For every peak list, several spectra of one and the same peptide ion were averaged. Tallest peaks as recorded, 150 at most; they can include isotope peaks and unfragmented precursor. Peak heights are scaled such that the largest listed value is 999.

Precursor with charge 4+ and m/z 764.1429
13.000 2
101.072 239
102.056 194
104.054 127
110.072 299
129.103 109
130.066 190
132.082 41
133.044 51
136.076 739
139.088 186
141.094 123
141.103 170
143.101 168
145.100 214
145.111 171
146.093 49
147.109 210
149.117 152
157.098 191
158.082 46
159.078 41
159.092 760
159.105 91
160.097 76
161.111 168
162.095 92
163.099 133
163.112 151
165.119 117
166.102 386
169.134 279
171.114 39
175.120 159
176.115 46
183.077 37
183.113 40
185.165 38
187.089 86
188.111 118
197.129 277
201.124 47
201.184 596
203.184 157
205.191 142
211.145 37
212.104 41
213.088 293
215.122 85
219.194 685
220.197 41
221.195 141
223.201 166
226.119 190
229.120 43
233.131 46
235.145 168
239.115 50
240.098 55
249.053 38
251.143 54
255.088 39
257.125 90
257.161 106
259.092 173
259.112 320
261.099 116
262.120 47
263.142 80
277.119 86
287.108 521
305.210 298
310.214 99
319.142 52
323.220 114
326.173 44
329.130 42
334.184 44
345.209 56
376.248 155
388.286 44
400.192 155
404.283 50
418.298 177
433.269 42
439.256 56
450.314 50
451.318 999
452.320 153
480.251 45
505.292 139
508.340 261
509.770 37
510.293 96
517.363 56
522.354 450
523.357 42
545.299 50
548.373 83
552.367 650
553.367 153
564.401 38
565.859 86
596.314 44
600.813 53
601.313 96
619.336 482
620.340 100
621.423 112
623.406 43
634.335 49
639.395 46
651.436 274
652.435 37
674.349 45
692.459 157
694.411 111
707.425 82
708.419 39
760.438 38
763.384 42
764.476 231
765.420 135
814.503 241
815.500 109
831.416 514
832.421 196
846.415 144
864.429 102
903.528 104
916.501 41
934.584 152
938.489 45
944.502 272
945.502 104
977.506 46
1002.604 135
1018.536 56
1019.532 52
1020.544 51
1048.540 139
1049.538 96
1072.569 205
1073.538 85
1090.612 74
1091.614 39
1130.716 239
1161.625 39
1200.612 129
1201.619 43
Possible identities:
* (itraq8)-AENPDIQQFEC(cam)SVFNGVYVTK(itraq8)	99%
Formula: C122[13C]14H209N33[15N]2O42S
Protein: Amidophosphoribosyltransferase (purF, P0AG16)
Protein positions: 449-469
Residues whose order the peaks leave open: P4-D5, F9-V17
Identified fragments:
| m/z | ion |
|---|---|
| 451.318 | y(1) |
| 552.367 | y(2) |
| 651.436 | y(3) |
| 814.503 | y(4) |
| 376.248 | b(1) |
| 505.292 | b(2) |
| 619.336 | b(3) |
| 831.416 | b(5) |
| 944.502 | b(6) |
| 1072.569 | b(7) |
| 1200.612 | b(8) |
| 916.501 | a(6) |
| 1018.536 | parent^3+ |
| 319.142 | int(FNG) |
| 326.173 | int(PDI) |
| 101.072 | imm. Q |
| 102.056 | imm. E |
| 133.044 | imm. C(cam) |
| 136.076 | imm. Y |
| 305.210 | cleaved tag |
| 452.320 | y(1) isotope |
| 553.367 | y(2) isotope |
| 620.340 | b(3) isotope |
| 652.435 | y(3) isotope |
| 815.500 | y(4) isotope |
| 832.421 | b(5) isotope |
| 945.502 | b(6) isotope |
| 1201.619 | b(8) isotope |

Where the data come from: The specimen is from Escherichia coli. Fragmentation: HCD.